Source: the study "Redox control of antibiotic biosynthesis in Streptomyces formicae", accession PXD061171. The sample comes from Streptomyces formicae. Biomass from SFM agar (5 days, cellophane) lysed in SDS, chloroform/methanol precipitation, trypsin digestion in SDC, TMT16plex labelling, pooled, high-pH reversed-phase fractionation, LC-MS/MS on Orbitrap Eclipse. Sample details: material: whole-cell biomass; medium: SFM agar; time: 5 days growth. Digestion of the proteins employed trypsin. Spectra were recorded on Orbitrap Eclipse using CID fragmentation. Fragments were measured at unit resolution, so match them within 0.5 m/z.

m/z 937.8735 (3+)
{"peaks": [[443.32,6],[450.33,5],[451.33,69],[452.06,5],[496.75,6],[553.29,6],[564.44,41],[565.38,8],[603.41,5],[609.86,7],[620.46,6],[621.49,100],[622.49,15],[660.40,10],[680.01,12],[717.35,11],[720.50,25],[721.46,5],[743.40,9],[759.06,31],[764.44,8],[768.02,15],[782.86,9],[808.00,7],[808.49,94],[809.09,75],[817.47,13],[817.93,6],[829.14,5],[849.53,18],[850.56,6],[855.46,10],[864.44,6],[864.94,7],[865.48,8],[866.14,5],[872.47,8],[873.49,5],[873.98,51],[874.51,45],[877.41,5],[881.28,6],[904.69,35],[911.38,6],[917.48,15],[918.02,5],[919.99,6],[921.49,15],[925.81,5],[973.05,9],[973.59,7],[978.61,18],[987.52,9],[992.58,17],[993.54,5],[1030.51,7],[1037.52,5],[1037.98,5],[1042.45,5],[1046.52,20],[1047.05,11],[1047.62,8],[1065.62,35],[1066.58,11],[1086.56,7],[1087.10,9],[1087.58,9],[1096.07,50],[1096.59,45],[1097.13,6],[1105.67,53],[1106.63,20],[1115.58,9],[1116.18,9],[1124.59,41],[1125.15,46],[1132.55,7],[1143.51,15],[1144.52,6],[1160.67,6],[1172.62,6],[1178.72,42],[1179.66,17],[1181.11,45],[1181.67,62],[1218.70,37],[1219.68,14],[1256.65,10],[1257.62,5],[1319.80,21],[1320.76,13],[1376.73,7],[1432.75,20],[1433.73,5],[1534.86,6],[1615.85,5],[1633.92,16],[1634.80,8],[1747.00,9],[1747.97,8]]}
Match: (tmtpro)-AM(ox)LGDIAILTGGTVISEEVGLK(tmtpro)
Estimated confidence: 99%
Competing matches: n/a
Formula: C112[13C]14H217N25[15N]4O39S
Calculated mass: 2810.5960 Da
Explained intensity: 62%
Cleavages seen: 16 of 21
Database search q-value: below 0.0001
Observed mass: 2810.599 Da
Fragment assignments: 451.33 y_1, 564.44 y_2, 565.38 y_2 isotope, 603.41 y_3-H2O, 621.49 y_3, 622.49 y_3 isotope, 660.40 b_10++, 680.01 b_11-H2O++, 717.35 b_12++, 720.50 y_4, 721.46 y_4 isotope, 759.06 b_13-H2O++, 768.02 b_13++, 808.49 b_5, 817.47 b_14++, 849.53 y_5, 850.56 y_5 isotope, 873.98 b_15++, 917.48 b_16++, 921.49 b_6, 973.05 b_17-H2O++, 978.61 y_6, 992.58 b_7, 993.54 b_7 isotope, 1046.52 b_18++, 1065.62 y_7, 1066.58 y_7 isotope, 1087.10 b_19-H2O++, 1096.07 b_19++, 1105.67 b_8, 1106.63 b_8 isotope, 1115.58 b_20-H2O++, 1124.59 b_20++, 1160.67 y_8-H2O, 1178.72 y_8, 1179.66 y_8 isotope, 1181.11 b_21++, 1218.70 b_9 or y_21++, 1319.80 b_10, 1320.76 b_10 isotope, 1376.73 b_11, 1534.86 b_13, 1633.92 b_14, 1634.80 b_14 isotope, 1747.00 b_15, 1747.97 b_15 isotope